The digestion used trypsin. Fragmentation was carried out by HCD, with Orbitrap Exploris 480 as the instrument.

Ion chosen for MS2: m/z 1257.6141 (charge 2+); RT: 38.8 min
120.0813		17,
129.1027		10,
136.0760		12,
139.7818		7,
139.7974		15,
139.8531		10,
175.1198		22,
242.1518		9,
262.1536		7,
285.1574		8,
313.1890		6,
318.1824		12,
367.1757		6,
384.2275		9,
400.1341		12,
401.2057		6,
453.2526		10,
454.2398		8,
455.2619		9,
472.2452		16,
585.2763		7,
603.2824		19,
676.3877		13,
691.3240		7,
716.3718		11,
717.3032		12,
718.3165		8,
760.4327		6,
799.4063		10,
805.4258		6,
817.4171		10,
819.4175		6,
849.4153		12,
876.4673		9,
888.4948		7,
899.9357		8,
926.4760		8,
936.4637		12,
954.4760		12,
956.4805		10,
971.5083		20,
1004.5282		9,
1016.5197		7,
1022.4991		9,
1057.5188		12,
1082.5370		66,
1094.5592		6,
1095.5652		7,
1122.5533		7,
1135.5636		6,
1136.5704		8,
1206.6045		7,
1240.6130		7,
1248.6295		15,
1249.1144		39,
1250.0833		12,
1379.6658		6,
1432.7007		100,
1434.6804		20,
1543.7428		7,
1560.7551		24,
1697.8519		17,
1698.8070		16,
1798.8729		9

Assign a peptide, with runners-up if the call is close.
1. SALEAMLTHQPEAMQAEGLMLSR: confident, 99%

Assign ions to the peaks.
1432.7007 y13
1082.5370 b10
1249.1144 prec-NH3++
1560.7551 y14
175.1198 y1
603.2824 b6
472.2452 b5
1248.6295 prec-H2O++
676.3877 y6
954.4760 b9
1057.5188 y19++
849.4153 y15++
936.4637 b9-H2O
716.3718 b7
817.4171 b8
956.4805 y17++
799.4063 b8-H2O
1004.5282 y9
876.4673 y8
1798.8729 y16
454.2398 b5-H2O
926.4760 a9
899.9357 y16++
1136.5704 y10 isotope
1206.6045 y11
262.1536 y2
585.2763 b6-H2O
1543.7428 y14-NH3
401.2057 b4
367.1757 internal-THQ
805.4258 y7
1379.6658 b13
1135.5636 y10